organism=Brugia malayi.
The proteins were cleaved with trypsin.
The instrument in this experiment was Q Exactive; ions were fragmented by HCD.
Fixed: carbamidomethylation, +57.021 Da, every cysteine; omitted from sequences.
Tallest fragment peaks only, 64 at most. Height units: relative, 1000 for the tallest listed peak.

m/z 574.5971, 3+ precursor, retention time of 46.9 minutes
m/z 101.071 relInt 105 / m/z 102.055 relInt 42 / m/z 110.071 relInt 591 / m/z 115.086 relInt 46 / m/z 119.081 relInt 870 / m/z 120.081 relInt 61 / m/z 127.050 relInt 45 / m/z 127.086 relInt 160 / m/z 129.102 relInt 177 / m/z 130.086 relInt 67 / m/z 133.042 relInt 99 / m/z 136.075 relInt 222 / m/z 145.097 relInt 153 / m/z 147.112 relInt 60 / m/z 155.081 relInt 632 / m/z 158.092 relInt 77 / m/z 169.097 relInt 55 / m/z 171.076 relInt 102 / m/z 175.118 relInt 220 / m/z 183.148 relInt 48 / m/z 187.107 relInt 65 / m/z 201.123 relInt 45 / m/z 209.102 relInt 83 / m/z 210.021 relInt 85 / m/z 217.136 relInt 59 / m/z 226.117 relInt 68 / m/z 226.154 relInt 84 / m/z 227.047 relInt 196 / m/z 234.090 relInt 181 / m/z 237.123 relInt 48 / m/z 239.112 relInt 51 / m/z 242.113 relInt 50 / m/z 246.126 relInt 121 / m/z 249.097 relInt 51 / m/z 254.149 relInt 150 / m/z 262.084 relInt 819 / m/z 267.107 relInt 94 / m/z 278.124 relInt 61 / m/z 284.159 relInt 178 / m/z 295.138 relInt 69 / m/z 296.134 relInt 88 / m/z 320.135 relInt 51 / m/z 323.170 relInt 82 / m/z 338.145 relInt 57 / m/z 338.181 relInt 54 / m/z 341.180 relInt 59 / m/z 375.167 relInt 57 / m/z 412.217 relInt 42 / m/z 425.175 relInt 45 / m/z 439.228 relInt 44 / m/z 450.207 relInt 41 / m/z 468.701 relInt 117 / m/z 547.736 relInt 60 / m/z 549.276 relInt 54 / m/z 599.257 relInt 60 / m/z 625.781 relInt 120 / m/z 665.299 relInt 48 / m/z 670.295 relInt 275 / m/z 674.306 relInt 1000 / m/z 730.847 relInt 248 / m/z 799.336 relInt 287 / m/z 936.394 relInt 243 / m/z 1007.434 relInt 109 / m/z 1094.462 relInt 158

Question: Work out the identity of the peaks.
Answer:
674.306 y12²⁺
262.084 b2
155.081 internal-PG
110.071 imm. H
799.336 y6
670.295 y5
730.847 y13²⁺
936.394 y7
136.075 imm. Y
175.118 y1
234.090 a2
127.086 internal-PG-CO
1094.462 y9
254.149 internal-PGV
625.781 y11²⁺
468.701 y7²⁺
1007.434 y8
133.042 imm. C(cam)
267.107 internal-HE
296.134 internal-SAH
209.102 internal-AH
158.092 y1-NH3
187.107 internal-VS
278.124 internal-SAH-H2O
599.257 y4
547.736 y9²⁺
341.180 internal-PGVS
375.167 b3
338.145 internal-AHE
169.097 internal-VS-H2O
338.181 y2
549.276 internal-PGVSAH
249.097 internal-HE-H2O
320.135 internal-AHE-H2O
239.112 internal-HE-CO
665.299 y12-H2O²⁺
425.175 internal-SAHE
439.228 y3
102.055 imm. E
412.217 internal-PGVSA

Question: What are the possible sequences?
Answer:
- TCIPGVSAHEACTYR: almost certain

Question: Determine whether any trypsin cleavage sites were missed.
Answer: No missed cleavages.

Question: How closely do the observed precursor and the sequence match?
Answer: Expected m/z 574.5960; deviation +1.9 ppm.